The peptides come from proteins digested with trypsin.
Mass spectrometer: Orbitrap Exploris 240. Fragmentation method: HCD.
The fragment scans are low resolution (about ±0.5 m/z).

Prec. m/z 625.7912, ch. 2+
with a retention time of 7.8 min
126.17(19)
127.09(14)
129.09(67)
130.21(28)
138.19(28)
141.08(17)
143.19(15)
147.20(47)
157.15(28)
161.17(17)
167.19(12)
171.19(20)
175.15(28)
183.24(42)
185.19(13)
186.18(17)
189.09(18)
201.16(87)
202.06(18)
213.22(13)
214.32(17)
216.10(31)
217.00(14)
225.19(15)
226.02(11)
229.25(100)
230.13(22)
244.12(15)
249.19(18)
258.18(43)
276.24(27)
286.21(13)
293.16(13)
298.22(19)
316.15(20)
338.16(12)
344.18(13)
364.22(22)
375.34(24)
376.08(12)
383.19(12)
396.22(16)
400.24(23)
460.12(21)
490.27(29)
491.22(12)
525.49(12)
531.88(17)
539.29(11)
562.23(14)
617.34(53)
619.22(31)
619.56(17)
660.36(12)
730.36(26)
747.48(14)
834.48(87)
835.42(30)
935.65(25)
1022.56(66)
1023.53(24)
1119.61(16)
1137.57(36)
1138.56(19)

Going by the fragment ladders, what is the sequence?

From precursor m/z 625.7912 and charge 2+, the neutral mass comes to 1249.568 Da.

y ions read from the C-terminal end; the starting point is water plus a proton (19.018):
y1 147.20: +128.18 = K/Q
y2 276.24: +129.04 = E
y3 375.34: +99.10 = V
y4 490.27: +114.93 = D
y5 619.22: +128.95 = E
y6 747.48: +128.26 = K/Q
y7 834.48: +87.00 = S
y8 935.65: +101.17 = T
y9 1022.56: +86.91 = S
y10 1137.57: +115.01 = D
Going from the last y ion to the whole peptide (MH+): 113.01 = L/I

Stepping through the b ions from the N-terminus, beginning from a proton (1.007):
b2 229.25: +228.24 = a gap that could be D + L/I, or E + V, or M + P, or N + N
b3 316.15: +86.90 = S

The matched peptide is LDSTSQEDVEK, calculated mass 1249.567 Da. Telling L from I or K from Q takes more than these masses.

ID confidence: 99%
Fragment matches: 129.09 = y1-H2O, 147.20 = y1, 201.16 = a2, 229.25 = b2, 258.18 = y2-H2O, 276.24 = y2, 298.22 = b3-H2O, 316.15 = b3, 375.34 = y3, 490.27 = y4, 491.22 = y4 iso1, 619.22 = y5, 730.36 = y6-NH3, 747.48 = y6, 834.48 = y7, 835.42 = y7 iso1, 935.65 = y8, 1022.56 = y9, 1023.53 = y9 iso1, 1137.57 = y10, 1138.56 = y10 iso1